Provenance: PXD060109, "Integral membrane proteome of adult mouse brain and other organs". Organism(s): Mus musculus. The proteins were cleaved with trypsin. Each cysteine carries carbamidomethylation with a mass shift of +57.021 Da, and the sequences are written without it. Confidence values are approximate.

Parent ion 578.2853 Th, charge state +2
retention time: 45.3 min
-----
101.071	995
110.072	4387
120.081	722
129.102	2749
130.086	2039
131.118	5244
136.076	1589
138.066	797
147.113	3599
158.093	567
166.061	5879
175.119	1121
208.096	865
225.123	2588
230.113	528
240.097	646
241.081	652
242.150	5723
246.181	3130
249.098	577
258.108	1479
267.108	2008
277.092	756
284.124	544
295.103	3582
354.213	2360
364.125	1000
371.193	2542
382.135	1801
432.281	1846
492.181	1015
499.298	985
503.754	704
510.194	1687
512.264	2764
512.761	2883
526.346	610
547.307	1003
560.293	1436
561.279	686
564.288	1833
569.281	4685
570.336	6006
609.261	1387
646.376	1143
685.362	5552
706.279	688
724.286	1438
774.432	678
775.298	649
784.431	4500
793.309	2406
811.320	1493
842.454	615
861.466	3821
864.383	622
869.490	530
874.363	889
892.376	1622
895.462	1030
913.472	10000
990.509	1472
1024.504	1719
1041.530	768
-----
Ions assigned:
imm Q: 101.071
imm H: 110.072
y1-H2O+: 129.102
y1-NH3+: 130.086
a1+: 138.066
y1+: 147.113
b1+: 166.061
y2+: 246.181
a2+: 267.108
b2-H2O+: 277.092
b2+: 295.103
b3-H2O+: 364.125
b3+: 382.135
y4+: 432.281
b4-H2O+: 492.181
b4+: 510.194
y5+: 547.307
p-H2O++: 569.281
b5+: 609.261
y6+: 646.376
b6-H2O+: 706.279
b6+: 724.286
y7+: 774.432
b7-H2O+: 793.309
b7+: 811.320
y8+: 861.466
b8-H2O+: 892.376
y9+: 990.509
Possible identities:
1. [+27.9949]-HESQVDSVVK (prob. 90%)
Calculated monoisotopic mass: 1154.5568 Da
Precursor error: -0.6 ppm
Share of listed intensity explained: 45%
Bond coverage: 9 of 9
Source protein: Receptor expression-enhancing protein 5 (Reep5, Q60870)
Location: 144-153
Neutral mass: 1154.556 Da
Residues whose order the peaks leave open: none